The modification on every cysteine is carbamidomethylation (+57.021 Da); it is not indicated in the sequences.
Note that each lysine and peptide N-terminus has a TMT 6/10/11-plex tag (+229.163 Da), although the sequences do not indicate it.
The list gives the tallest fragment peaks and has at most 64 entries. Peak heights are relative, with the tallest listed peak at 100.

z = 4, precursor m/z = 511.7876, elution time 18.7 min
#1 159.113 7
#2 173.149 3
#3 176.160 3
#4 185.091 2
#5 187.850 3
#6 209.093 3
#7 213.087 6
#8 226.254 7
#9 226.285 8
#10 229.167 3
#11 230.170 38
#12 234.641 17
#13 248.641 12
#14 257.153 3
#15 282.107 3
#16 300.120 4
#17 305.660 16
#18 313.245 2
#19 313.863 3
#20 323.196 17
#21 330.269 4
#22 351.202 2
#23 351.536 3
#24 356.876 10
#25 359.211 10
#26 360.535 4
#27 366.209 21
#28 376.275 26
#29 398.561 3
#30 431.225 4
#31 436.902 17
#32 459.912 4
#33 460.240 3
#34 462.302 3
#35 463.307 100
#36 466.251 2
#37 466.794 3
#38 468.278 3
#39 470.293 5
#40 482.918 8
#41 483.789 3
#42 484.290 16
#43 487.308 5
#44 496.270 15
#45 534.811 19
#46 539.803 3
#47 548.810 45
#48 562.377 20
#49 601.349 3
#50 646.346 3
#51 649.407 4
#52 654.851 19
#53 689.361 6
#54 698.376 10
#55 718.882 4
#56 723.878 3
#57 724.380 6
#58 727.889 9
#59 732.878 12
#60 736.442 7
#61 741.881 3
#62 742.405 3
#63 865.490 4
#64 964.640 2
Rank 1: EHNKEPDSSVSK - 99%
Monoisotopic mass: 2043.1205 Da
Share of listed intensity explained: 71%
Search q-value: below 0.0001
Protein: Splicing regulatory glutamine/lysine-rich protein 1 (SREK1, Q8WXA9)
Protein positions: 462-473
Organism: Homo sapiens
Measured neutral mass: 2043.121 Da
Ion assignments: 376.275 is y1; 463.307 is y2; 562.377 is y3; 649.407 is y4; 736.442 is y5; 359.211 is b1; 496.270 is b2; 248.641 is b2++; 305.660 is b3++; 484.290 is b4++; 323.196 is b4+++; 548.810 is b5++; 366.209 is b5+++; 398.561 is b6+++; 654.851 is b7++; 436.902 is b7+++; 741.881 is b9++; 466.251 is y7-NH3++; 539.803 is b5-H2O++; 689.361 is b8-H2O++; 732.878 is b9-H2O++; 468.278 is a2; 185.091 is int(PD-CO); 213.087 is int(PD); 282.107 is int(PDS-H2O); 300.120 is int(PDS); 487.308 is int(KE); 601.349 is int(NKE); 230.170 is tag ion

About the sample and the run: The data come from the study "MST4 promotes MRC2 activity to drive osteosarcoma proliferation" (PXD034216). Biological source: Homo sapiens. The sample: strain: SaOS-2; material: osteosarcoma cells; tmt mix: MST4 overexpression and empty vector control, three replicates each. The proteins were cleaved with trypsin. Which instrument and fragmentation? Orbitrap Fusion and HCD.